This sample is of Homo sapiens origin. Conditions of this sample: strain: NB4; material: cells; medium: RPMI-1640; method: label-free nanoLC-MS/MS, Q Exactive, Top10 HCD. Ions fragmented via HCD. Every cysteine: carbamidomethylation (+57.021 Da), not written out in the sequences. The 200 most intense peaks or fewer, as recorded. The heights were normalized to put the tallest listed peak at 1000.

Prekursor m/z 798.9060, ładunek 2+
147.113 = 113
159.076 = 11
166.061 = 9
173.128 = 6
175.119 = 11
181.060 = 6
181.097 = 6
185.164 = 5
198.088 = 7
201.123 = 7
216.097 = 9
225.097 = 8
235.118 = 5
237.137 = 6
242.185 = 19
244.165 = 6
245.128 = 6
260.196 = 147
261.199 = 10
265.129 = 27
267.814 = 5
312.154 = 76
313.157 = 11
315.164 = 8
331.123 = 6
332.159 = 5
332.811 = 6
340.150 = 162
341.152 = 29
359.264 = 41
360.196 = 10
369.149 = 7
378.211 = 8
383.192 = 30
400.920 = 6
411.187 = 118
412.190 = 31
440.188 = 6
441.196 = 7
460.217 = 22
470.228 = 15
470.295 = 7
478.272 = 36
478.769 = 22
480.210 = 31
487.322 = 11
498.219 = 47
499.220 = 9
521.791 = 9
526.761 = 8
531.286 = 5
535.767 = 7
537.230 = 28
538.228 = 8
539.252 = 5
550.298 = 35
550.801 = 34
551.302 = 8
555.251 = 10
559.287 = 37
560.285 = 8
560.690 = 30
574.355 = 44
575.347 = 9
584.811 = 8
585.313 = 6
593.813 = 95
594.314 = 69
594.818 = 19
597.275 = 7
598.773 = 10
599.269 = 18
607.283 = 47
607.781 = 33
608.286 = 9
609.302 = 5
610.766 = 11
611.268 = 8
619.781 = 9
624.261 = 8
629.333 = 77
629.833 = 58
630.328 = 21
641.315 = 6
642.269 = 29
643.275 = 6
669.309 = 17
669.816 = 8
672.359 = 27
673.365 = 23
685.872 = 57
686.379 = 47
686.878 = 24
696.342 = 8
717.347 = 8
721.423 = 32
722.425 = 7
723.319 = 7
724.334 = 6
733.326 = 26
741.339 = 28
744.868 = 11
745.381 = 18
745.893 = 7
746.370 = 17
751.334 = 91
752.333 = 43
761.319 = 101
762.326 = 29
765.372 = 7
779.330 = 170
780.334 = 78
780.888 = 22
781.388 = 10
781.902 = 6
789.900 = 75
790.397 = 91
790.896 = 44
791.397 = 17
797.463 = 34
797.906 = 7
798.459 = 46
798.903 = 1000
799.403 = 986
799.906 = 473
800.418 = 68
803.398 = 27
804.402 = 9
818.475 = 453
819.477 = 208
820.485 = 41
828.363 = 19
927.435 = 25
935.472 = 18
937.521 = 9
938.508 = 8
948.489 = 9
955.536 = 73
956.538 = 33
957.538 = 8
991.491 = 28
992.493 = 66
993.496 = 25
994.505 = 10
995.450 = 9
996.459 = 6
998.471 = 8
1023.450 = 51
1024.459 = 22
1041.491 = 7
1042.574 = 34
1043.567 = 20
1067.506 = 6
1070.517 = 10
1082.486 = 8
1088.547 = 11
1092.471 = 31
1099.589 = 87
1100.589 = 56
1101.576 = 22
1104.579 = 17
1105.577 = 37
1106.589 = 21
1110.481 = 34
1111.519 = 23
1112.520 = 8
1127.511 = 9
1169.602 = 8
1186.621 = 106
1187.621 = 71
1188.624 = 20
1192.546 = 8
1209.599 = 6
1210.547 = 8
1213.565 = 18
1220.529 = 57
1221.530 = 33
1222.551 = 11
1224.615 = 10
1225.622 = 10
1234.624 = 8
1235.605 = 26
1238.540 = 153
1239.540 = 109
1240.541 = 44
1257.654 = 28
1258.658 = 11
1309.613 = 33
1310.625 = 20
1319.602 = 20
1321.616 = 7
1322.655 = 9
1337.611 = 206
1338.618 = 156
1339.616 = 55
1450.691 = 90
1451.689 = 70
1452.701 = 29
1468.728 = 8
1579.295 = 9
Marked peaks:
147.113	y1
159.076	int. AS
198.088	int. SQ-H2O
216.097	int. SQ
225.097	int. SH
235.118	int. HP
242.185	y2-H2O
245.128	int. PF
260.196	y2
261.199	y2 M+1
312.154	a3
313.157	a3 M+1
315.164	int. SQV
332.159	int. PFS
340.150	b3
341.152	b3 M+1
359.264	y3
369.149	int. SGSH
383.192	a4
411.187	b4
412.190	b4 M+1
460.217	int. PFSQ
470.295	y4-NH3
478.272	y8++
478.769	y8++ M+1
480.210	b5-H2O
487.322	y4
498.219	b5
499.220	b5 M+1
521.791	y9++
537.230	b6-H2O
550.298	y10++
550.801	y10++ M+1
551.302	y10++ M+2
559.287	int. PFSQV
560.285	int. PFSQV M+1
574.355	y5
584.811	y11-H2O++
585.313	y11-H2O++ M+1
593.813	y11++
594.314	y11++ M+1
594.818	y11++ M+2
610.766	b12-H2O++
611.268	b12-H2O++ M+1
619.781	b12++
624.261	b7-H2O
629.333	y12++
629.833	y12++ M+1
642.269	b7
643.275	b7 M+1
669.309	b13++
669.816	b13++ M+1
685.872	y13++
686.379	y13++ M+1
686.878	y13++ M+2
721.423	y6
722.425	y6 M+1
751.334	a8
752.333	a8 M+1
761.319	b8-H2O
762.326	b8-H2O M+1
779.330	b8
780.334	b8 M+1
789.900	parent-H2O++
790.397	parent-NH3++
790.896	parent-NH3++ M+1
791.397	parent-NH3++ M+2
798.903	parent++
799.403	parent++ M+1
799.906	parent++ M+2
818.475	y7
819.477	y7 M+1
820.485	y7 M+2
937.521	y8-H2O
938.508	y8-NH3
955.536	y8
956.538	y8 M+1
957.538	y8 M+2
995.450	a10
996.459	a10 M+1
1023.450	b10
1024.459	b10 M+1
1042.574	y9
1082.486	a11
1092.471	b11-H2O
1099.589	y10
1100.589	y10 M+1
1110.481	b11
1169.602	y11-NH3
1186.621	y11
1187.621	y11 M+1
1188.624	y11 M+2
1210.547	a12
1220.529	b12-H2O
1221.530	b12-H2O M+1
1238.540	b12
1239.540	b12 M+1
1240.541	b12 M+2
1257.654	y12
1258.658	y12 M+1
1309.613	a13
1310.625	a13 M+1
1319.602	b13-H2O
1337.611	b13
1338.618	b13 M+1
1339.616	b13 M+2
1450.691	b14
1451.689	b14 M+1
1452.701	b14 M+2
1468.728	y14-NH3
Peptide call: (pyro)-QDIASGSHPFSQVLK
Certainty: very high
Chemical formula: C71H109N19O23; Share of listed intensity explained: 85%; Backbone bonds with an ion: 13 of 14; Species: Homo sapiens